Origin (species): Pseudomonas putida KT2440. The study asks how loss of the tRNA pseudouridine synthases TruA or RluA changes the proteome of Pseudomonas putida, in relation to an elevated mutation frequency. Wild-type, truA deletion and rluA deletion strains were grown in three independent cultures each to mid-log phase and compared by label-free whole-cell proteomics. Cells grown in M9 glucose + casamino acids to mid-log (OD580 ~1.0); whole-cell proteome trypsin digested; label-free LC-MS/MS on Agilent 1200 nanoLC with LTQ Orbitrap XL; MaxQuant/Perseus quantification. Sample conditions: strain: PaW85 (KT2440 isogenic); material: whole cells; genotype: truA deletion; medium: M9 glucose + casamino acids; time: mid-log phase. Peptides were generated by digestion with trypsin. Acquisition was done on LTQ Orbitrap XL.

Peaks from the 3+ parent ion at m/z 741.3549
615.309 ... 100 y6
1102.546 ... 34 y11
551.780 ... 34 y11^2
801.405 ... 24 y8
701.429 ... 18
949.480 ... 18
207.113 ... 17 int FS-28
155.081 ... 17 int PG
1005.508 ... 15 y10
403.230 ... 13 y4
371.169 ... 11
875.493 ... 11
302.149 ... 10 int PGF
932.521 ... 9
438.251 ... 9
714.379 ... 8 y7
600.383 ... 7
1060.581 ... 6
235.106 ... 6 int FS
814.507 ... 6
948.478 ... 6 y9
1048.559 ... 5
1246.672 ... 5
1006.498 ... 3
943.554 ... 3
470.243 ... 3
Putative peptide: GFVQC(+57.02)GVSDGLPGFSVPDAQGK
Conf.: 0.90
PTMs: carbamidomethylation on C5 | Mass error: -2.0 ppm | Intensity explained: 71% | Bonds covered: 7 of 21 | Source protein: Amino-acid ABC transporter-binding protein YhdW (yhdW, Q88NB5) | Organism: Pseudomonas putida